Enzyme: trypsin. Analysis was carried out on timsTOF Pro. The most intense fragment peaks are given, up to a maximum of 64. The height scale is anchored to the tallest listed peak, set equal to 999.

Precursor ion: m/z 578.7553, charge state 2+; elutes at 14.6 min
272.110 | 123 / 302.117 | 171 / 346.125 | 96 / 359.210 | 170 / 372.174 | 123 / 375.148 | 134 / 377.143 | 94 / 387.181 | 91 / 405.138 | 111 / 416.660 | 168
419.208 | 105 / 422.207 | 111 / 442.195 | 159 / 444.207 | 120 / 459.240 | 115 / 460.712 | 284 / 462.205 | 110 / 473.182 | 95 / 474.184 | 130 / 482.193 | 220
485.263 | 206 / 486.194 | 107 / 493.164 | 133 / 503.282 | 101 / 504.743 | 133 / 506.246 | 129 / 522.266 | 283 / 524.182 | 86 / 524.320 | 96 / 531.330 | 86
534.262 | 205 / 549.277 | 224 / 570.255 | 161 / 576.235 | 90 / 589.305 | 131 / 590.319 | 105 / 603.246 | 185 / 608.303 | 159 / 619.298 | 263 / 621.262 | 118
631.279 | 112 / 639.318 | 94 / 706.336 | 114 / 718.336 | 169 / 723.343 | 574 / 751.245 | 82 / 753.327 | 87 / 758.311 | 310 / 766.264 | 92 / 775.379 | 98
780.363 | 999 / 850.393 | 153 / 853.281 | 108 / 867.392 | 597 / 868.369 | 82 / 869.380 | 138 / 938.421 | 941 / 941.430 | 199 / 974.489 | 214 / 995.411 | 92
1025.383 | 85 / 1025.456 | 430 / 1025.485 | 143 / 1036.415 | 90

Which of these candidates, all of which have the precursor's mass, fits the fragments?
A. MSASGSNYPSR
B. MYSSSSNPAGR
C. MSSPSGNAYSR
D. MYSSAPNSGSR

Pick A, MSASGSNYPSR. Matched b and y ions: 8 for A, 2 for B, 2 for C and 2 for D.

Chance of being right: 99%
Ion assignments:
780.363  y7+
938.421  y9+
867.392  y8+
723.343  y6+
1025.456  y10+
460.712  y9-H2O++
522.266  y4+
359.210  y3+
272.110  b3-H2O+
377.143  b4+